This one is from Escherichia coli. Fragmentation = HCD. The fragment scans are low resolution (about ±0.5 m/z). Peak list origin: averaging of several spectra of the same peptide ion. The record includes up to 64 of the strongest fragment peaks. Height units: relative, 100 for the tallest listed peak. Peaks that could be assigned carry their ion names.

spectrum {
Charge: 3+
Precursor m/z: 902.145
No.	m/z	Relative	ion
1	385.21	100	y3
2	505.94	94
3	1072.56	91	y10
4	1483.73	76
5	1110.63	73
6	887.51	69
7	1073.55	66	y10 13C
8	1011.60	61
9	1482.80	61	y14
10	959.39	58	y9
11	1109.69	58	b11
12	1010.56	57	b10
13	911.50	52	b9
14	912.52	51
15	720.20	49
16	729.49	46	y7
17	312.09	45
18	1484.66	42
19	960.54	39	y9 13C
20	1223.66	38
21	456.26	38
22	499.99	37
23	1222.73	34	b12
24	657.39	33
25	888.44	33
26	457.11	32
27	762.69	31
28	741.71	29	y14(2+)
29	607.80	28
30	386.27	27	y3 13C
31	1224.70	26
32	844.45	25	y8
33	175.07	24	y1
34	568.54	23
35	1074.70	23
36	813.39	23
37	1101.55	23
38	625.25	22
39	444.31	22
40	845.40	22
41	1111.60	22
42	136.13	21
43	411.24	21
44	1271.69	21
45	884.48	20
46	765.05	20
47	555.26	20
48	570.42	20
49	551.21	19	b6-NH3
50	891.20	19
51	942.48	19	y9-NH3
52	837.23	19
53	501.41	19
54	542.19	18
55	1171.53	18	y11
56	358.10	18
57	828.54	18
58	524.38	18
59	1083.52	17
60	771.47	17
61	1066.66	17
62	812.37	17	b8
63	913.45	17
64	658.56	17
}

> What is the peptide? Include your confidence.
PAIGDNPFVVVLPDVVIDDASADPLR (confident, 99%)

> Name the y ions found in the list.
y1, y3, y7, y8, y9, y10, y11 and y14.

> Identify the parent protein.
UTP--glucose-1-phosphate uridylyltransferase (galF, P0AAB6), residues 119 to 144.

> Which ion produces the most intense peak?
m/z 385.21 corresponds to y3, i.e. the last 3 residues (PLR), charge 1+.